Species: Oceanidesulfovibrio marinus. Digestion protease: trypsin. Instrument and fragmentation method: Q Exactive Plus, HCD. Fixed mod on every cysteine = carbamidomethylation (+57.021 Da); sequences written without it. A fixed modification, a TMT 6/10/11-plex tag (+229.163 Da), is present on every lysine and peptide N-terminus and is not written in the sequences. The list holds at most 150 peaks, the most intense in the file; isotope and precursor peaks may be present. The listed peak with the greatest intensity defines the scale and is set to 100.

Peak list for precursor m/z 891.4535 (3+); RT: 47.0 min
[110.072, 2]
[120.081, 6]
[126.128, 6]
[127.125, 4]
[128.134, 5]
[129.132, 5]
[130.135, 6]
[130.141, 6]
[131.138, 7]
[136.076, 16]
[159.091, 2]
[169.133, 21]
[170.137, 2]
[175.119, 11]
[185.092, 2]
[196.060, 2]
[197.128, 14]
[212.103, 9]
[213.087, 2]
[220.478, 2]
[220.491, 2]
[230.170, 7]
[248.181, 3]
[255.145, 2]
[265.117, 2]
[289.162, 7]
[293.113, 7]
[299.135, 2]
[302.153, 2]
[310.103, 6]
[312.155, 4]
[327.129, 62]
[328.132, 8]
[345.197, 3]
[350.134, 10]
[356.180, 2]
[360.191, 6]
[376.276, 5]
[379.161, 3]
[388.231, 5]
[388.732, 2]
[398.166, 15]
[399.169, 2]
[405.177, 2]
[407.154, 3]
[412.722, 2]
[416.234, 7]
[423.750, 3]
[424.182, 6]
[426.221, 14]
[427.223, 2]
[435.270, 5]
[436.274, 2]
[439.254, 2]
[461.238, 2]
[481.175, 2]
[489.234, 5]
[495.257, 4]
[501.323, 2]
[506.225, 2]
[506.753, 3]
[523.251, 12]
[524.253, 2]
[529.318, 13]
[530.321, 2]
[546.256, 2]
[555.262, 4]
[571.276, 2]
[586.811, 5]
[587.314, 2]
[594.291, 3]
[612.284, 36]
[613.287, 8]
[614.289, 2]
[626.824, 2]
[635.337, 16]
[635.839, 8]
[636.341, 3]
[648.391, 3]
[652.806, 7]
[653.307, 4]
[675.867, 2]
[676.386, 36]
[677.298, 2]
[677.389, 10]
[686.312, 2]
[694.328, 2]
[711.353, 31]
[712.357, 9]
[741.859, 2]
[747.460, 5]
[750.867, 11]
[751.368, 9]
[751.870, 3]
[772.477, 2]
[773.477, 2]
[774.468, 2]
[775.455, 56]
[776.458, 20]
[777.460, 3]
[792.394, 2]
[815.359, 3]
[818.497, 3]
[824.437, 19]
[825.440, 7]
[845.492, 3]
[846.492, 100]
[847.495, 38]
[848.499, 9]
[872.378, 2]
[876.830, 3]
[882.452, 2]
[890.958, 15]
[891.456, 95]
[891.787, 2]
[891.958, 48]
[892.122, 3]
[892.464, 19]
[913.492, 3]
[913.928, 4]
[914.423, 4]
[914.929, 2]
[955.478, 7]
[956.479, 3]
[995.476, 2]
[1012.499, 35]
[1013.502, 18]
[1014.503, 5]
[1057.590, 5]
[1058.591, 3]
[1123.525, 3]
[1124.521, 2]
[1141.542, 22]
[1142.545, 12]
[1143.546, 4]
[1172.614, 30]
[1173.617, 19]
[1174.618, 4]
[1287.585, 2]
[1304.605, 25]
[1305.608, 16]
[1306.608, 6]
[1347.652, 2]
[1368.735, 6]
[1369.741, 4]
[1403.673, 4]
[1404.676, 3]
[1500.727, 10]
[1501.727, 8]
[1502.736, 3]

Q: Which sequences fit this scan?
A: GELFVAPNDPVYEGMIVGEHNR (very high)

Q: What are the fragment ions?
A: b6 (846.492), internal PND (327.129), b5 (775.455), b6 isotope (847.495), y5 (612.284), b4 (676.386), y9 (1012.499), y6 (711.353), b9 (1172.614), y11 (1304.605), y10 (1141.542), internal PV-CO (169.133), b5 isotope (776.458), y7 (824.437), b9 isotope (1173.617), y9 isotope (1013.502), y11 isotope (1305.608), imm(Y) (136.076), internal APND (398.166), internal PV (197.128), y3 (426.221), b3 (529.318), internal PNDPV (523.251), y10 isotope (1142.545), y1 (175.119), y13²⁺ (750.867), y13 (1500.727), b4 isotope (677.389), internal YEG (350.134), y13²⁺ isotope (751.368), y6 isotope (712.357), internal PN (212.103), b6 2nd isotope (848.499), y13 isotope (1501.727), y5 isotope (613.287), internal PND isotope (328.132), y11²⁺ (652.806), y8 (955.478), internal YE (293.113), y7 isotope (825.440), y2 (289.162), b2 (416.234), tag ion (230.170), tag reporter (131.138), internal PNDP (424.182), internal PVY (360.191), tag reporter (130.141), tag reporter (130.135), tag reporter (126.128), y11 2nd isotope (1306.608), imm(F) (120.081), b11 (1368.735), internal PVYE (489.234), tag reporter (128.134), a5 (747.460), b8 (1057.590), y9 2nd isotope (1014.503), tag reporter (129.132), tag reporter (127.125), y16²⁺ isotope (914.423), b11 isotope (1369.741), y16²⁺ (913.928), y4 (555.262), y12 (1403.673), b9 2nd isotope (1174.618), y10 2nd isotope (1143.546), y11²⁺ isotope (653.307), internal DPV (312.155), b8 isotope (1058.591), b5 2nd isotope (777.460), a6 (818.497), y13²⁺ 2nd isotope (751.870), y9²⁺ (506.753), a4 (648.391), y8 isotope (956.479), y10-H2O (1123.525), y13 2nd isotope (1502.736), y12 isotope (1404.676), internal PNDPV isotope (524.253), internal DP (213.087), b3 isotope (530.321), internal PNDPVY (686.312), y3 isotope (427.223), internal YE-CO (265.117), internal PVYEG (546.256), internal GMI (302.153), internal APND isotope (399.169), imm(H) (110.072), y9-NH3 (995.476), y7²⁺ (412.722), internal PVYEGM (677.298), y10²⁺ (571.276), y6²⁺ (356.180), a3 (501.323), y16²⁺ 2nd isotope (914.929), y10-H2O isotope (1124.521), y11-NH3 (1287.585), internal PV-CO isotope (170.137), y13-H2O²⁺ (741.859), internal DP-CO (185.092), internal YEGM (481.175), y5 2nd isotope (614.289), y6-NH3 (694.328)

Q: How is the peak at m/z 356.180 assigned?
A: The ion y6²⁺ gives the peak at m/z 356.180; it corresponds to the last 6 residues (VGEHNR), charge 2+.

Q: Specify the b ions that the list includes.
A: b2, b3, b4, b5, b6, b8, b9 and b11.

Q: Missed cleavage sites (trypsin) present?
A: It has none.